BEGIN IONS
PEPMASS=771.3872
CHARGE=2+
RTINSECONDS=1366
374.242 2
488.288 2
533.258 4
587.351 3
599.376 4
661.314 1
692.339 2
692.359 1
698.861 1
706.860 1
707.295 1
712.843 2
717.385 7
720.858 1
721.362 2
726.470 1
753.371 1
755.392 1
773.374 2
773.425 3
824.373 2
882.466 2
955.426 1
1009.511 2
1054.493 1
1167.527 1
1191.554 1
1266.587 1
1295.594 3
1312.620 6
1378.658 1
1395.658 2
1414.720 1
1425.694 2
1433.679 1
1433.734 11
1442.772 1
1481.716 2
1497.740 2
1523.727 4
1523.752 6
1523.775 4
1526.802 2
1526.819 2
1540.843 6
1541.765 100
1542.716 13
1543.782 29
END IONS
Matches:
  TKSTDQYMVNQVK - highly likely, 90%
Elemental formula: C65H108N18O23S
Share of listed intensity explained: 53%
Cleavages seen: 9 of 12
Peaks accounted for: 1541.77 = precursor | 1312.62 = y11 | 533.26 = b5 | 587.35 = y5 | 1295.59 = y11-NH3 | 1009.51 = y8 | 1395.66 = b12 | 824.37 = b7 | 488.29 = y4 | 721.36 = y12^2 iso1 | 374.24 = y3 | 720.86 = y12^2 | 661.31 = b6 | 955.43 = b8 | 1054.49 = b9 | 1378.66 = b12-NH3

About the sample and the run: Species of origin: Chryseobacterium nematophagum. Sample details: material: culture supernatant (secreted proteins); time: overnight culture; extract: TCA precipitation. Enzyme: trypsin. The mass spectrometer was timsTOF HT.